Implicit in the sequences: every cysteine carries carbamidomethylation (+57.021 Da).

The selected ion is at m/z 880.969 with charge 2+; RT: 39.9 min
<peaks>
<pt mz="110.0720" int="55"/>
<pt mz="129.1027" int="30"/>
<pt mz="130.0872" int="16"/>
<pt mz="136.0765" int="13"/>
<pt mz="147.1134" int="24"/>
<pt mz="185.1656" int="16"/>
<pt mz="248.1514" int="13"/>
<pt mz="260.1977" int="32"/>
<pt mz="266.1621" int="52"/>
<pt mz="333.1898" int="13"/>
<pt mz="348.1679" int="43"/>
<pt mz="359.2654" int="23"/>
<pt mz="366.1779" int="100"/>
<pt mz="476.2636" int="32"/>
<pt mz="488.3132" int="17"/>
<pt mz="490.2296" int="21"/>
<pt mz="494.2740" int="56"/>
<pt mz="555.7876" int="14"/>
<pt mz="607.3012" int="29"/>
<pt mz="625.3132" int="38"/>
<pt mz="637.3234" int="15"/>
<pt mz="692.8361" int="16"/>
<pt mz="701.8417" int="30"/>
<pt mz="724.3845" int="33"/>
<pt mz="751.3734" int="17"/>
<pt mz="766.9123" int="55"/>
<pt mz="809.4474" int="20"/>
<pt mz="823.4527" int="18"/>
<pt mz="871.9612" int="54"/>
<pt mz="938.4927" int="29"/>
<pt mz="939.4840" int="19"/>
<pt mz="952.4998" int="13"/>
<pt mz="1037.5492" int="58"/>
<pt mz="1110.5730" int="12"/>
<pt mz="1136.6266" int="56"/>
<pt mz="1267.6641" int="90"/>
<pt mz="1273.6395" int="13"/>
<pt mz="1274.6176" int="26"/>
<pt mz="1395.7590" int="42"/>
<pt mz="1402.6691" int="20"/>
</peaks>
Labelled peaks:
y1 147.1134
y2 260.1977
y3 359.2654
y4 488.3132
y7 809.4474
y8 938.4927
y9 1037.5492
y10 1136.6266
y11 1267.6641
y12 1395.7590
y13(2+) 766.9123
b3 366.1779
b4 494.2740
b5 625.3132
b6 724.3845
b7 823.4527
b8 952.4998
b10 1110.5730
b10(2+) 555.7876
b11 1273.6395
b11(2+) 637.3234
b12 1402.6691
b12(2+) 701.8417
b13(2+) 751.3734
y1-H2O 129.1027
y1-NH3 130.0872
b3-H2O 348.1679
b4-H2O 476.2636
b5-H2O 607.3012
b12-H2O(2+) 692.8361
precursor-H2O(2+) 871.9612
int(HK) 266.1621
imm. H 110.0720
imm. Y 136.0765
Best match: EVHKMVVESAYEVIK (0.99)
Modified residues: none
Calculated monoisotopic mass: 1759.9179 Da
Cleavages seen: 12 of 14
Precursor neutral mass: 1759.923 Da
Order not fixed by the main ion series: E1-V2, S9-A10

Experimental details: Material from Homo sapiens was analysed. Protein cleavage by trypsin. Fragmentation: HCD.